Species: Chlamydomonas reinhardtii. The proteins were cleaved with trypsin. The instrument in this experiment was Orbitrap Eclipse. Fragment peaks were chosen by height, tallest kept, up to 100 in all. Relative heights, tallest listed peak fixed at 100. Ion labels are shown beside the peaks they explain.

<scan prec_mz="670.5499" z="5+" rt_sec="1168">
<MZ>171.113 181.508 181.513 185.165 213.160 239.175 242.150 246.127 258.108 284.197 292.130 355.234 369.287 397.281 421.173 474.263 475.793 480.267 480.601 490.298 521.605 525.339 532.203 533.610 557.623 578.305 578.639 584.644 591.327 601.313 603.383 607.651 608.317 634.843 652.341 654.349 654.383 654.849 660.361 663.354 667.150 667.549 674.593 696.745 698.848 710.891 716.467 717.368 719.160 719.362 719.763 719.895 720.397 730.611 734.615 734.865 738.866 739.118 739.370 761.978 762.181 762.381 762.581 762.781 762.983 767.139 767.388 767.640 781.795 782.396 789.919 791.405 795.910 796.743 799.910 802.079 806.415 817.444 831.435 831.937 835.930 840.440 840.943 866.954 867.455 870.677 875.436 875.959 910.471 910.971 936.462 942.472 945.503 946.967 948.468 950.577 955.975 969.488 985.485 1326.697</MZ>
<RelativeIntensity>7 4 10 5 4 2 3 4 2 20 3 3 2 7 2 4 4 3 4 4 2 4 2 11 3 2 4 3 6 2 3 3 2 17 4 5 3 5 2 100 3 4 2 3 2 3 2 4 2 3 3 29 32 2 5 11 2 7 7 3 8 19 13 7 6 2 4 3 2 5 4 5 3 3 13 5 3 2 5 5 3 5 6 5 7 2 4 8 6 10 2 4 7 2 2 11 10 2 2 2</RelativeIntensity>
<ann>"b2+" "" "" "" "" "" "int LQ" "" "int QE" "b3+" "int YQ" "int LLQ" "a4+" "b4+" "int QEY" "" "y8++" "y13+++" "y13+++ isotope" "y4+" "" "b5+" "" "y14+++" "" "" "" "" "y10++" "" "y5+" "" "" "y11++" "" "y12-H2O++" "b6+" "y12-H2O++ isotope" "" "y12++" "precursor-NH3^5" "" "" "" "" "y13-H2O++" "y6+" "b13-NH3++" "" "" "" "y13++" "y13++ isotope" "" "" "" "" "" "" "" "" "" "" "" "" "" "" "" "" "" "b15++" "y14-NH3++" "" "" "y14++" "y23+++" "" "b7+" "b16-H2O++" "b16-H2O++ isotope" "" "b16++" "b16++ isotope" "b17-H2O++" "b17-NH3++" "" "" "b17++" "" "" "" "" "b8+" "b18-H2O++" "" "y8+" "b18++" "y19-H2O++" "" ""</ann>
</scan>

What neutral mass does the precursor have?
3347.713 Da. Working: subtract the proton mass 1.00728 from the m/z, then multiply by 5.

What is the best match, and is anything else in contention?
#1 GILLQEYQPIHTGGATAC(cam)IGSC(cam)APHLLTNKK, confident, 99%

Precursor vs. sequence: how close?
Error in ppm: +0.4 (calculated m/z 670.5496).

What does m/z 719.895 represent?
The m/z 719.895 peak is y13++, meaning the last 13 residues (IGSCAPHLLTNKK), charge 2+.

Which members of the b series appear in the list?
b2, b3, b4, b5, b6, b7, b8, b15, b16, b17 and b18.